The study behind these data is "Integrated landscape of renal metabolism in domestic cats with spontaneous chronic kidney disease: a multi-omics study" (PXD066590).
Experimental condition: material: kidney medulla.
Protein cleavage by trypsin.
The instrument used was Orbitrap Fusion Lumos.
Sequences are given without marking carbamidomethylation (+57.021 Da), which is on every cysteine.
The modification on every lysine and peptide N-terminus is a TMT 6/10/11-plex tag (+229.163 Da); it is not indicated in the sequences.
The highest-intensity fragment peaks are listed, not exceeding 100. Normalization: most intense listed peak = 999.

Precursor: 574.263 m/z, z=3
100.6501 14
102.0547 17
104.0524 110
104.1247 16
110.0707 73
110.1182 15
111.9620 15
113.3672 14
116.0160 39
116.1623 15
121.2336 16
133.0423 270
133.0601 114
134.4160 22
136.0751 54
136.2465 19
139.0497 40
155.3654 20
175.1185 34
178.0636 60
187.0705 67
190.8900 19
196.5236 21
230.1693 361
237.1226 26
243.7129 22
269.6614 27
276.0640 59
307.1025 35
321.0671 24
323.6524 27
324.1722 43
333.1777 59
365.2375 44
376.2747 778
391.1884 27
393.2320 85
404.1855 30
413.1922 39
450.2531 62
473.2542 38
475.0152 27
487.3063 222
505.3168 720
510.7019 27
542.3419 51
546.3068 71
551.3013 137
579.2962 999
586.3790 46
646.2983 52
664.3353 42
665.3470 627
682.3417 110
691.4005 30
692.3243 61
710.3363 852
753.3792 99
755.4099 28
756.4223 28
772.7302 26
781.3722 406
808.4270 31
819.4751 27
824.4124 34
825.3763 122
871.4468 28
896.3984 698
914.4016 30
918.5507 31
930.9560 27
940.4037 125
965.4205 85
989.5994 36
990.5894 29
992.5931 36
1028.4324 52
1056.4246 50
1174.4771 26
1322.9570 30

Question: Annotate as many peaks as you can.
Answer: 102.05 is immonium E; 104.05 is immonium M; 133.04 is immonium C(cam); 136.08 is immonium Y; 187.07 is internal-GE; 230.17 is intact tag; 276.06 is internal-DC; 321.07 is internal-CC; 324.17 is y3-H2O++; 333.18 is y3++; 365.24 is a1; 376.27 is y1; 393.23 is b1; 404.19 is y4-H2O++; 413.19 is y4++; 450.25 is b2; 487.31 is y2-H2O; 505.32 is y2; 551.30 is a3; 579.30 is b3; 665.35 is y3; 682.34 is a4; 692.32 is b4-H2O; 710.34 is b4; 753.38 is a5; 781.37 is b5; 825.38 is y4; 896.40 is b6; 940.40 is y5; 1028.43 is a7; 1056.42 is b7

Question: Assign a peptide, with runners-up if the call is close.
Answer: {"YGEMADCCEK": 0.99}

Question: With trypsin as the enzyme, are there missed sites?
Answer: Zero.

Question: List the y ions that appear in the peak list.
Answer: y1, y2, y3, y4 and y5.